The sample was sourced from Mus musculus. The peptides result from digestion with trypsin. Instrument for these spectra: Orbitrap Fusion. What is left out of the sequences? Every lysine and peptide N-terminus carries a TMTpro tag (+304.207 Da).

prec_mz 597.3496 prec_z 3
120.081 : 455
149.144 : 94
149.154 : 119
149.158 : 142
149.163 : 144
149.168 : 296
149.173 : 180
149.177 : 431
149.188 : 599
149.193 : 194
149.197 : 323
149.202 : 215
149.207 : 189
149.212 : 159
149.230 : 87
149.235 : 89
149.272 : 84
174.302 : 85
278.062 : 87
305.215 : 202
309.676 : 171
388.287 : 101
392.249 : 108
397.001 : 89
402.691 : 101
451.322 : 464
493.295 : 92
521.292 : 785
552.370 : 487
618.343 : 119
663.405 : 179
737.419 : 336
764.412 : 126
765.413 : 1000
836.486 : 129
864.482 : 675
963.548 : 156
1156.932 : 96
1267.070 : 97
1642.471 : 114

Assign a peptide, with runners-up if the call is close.
SEPFVVFQTK (almost certain, 99%)

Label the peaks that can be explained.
[(451.322, "y1"), (552.370, "y2"), (392.249, "b1"), (521.292, "b2"), (618.343, "b3"), (765.413, "b4"), (864.482, "b5"), (963.548, "b6"), (663.405, "y3-17"), (493.295, "a2"), (737.419, "a4"), (836.486, "a5"), (120.081, "F immonium"), (305.215, "intact tag")]